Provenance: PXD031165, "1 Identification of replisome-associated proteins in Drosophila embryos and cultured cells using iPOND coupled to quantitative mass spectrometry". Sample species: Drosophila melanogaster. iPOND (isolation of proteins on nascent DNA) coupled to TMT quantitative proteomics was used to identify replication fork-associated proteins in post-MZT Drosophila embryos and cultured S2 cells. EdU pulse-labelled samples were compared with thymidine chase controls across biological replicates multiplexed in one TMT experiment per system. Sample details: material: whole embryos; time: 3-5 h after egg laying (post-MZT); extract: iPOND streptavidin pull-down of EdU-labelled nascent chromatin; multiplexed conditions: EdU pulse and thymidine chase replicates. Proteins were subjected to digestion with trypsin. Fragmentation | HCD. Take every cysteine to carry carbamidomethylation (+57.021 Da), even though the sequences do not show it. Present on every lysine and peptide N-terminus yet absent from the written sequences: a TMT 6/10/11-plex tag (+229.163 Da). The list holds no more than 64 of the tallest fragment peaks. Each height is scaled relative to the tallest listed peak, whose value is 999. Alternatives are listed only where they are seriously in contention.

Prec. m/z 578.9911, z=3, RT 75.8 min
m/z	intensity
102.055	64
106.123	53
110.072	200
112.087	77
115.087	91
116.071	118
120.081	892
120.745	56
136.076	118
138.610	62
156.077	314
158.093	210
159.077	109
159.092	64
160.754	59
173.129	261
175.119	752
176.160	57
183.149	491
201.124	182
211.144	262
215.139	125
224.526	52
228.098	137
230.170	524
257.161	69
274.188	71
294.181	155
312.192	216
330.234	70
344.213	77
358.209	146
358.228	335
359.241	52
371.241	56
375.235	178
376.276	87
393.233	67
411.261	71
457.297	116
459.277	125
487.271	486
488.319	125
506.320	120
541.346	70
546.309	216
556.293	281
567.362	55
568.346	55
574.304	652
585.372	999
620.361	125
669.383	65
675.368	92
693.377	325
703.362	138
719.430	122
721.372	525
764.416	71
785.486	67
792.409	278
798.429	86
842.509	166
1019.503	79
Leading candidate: QESFATGSLPITVR
Reliability: very strong
Other contenders: none
Explained intensity: 80%; Cleavages seen: 12 of 13; From protein: DNA replication licensing factor Mcm2 (Mcm2, P49735); Position in protein: 729-742; Species: Drosophila melanogaster; Neutral mass: 1733.951 Da; Residues the ladder does not order: S8-L9
What each peak is: 175.12 y1, 274.19 y2, 375.24 y3, 488.32 y4, 585.37 y5, 785.49 y7, 842.51 y8, 358.23 b1, 487.27 b2, 574.30 b3, 721.37 b4, 792.41 b5, 158.09 y1-NH3, 257.16 y2-NH3, 358.21 y3-NH3, 567.36 y5-H2O, 568.35 y5-NH3, 556.29 b3-H2O, 703.36 b4-H2O, 1019.50 b8-H2O, 330.23 a1, 459.28 a2, 546.31 a3, 693.38 a4, 764.42 a5, 159.08 internal TG, 173.13 internal SL-CO, 183.15 internal LP-CO, 201.12 internal SL, 211.14 internal LP, 215.14 internal IT, 294.18 internal PIT-H2O, 312.19 internal PIT, 411.26 internal SLPI, 102.06 immonium E, 112.09 immonium R-NH3, 120.08 immonium F, 230.17 intact tag